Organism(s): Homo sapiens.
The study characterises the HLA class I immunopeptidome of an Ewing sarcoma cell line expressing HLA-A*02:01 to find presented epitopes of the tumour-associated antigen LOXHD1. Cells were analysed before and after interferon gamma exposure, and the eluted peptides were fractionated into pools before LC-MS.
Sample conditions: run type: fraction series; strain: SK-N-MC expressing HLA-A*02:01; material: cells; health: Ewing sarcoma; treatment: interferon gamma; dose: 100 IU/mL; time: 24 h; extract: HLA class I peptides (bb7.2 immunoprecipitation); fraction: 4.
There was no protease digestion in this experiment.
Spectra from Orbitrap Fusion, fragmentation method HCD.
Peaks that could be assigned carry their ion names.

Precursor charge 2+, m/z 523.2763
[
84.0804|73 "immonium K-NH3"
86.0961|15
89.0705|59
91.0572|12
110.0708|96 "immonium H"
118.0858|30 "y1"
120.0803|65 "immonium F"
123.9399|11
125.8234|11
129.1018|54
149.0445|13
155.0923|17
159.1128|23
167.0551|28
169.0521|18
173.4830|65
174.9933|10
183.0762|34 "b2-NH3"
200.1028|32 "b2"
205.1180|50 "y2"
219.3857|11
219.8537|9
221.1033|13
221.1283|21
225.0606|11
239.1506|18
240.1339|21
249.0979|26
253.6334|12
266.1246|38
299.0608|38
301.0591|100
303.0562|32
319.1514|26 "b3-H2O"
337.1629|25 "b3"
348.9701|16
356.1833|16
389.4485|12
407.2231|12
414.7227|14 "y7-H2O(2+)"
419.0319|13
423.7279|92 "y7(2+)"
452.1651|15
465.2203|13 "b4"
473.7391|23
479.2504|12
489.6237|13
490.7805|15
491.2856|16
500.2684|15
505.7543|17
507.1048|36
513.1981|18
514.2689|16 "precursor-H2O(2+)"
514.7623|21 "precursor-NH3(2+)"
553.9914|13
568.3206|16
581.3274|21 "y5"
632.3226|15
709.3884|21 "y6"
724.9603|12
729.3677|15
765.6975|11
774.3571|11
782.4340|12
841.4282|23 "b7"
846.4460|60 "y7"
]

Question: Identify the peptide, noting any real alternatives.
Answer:
* AQHQKTFSV, 0.99

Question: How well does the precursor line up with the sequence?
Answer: We calculate m/z 523.2749, so the error is +2.7 ppm.

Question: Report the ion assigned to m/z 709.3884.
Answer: At m/z 709.3884 the ion is y6, which denotes the last 6 residues (QKTFSV), charge 1+.

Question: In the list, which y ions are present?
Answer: y1, y2, y5, y6 and y7.

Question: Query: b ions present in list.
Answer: b2, b3, b4 and b7.